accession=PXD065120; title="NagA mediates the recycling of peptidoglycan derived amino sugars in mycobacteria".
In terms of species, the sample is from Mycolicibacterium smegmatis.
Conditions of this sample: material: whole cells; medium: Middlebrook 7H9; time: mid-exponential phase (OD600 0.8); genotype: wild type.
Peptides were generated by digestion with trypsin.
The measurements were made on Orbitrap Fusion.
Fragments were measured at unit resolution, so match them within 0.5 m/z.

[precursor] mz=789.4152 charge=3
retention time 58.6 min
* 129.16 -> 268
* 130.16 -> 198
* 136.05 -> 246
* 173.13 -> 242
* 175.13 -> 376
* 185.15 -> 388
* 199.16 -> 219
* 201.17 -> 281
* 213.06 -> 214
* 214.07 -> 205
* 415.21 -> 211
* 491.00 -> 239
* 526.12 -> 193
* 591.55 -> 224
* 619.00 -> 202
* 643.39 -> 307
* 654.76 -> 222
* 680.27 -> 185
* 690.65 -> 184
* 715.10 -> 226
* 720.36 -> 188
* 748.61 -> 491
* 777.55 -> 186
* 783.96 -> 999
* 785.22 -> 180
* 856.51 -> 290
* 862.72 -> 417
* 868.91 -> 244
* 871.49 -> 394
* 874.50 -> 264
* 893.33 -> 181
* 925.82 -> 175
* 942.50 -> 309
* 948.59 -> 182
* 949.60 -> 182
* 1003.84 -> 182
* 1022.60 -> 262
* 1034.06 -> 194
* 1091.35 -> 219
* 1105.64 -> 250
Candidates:
1) REELDVEGPRTEVPELVGVSR 99%
Theoretical neutral mass: 2365.2238 Da | Mass error: +0.0 ppm | From protein: Aminopeptidase N (MSMEI_4573, I7FI17) | Location: 508-528 | Taxon: Mycolicibacterium smegmatis
Peaks accounted for: {"a1": 129.16, "y1": 175.13, "b3": 415.21, "b10^2+": 591.55, "b5": 643.39, "y13^2+": 720.36, "y14^2+": 748.61, "y8": 856.51, "y16^2+": 862.72, "b15^2+": 868.91, "b7": 871.49, "b16^2+": 925.82, "b18^2+": 1003.84, "y20^2+": 1105.64}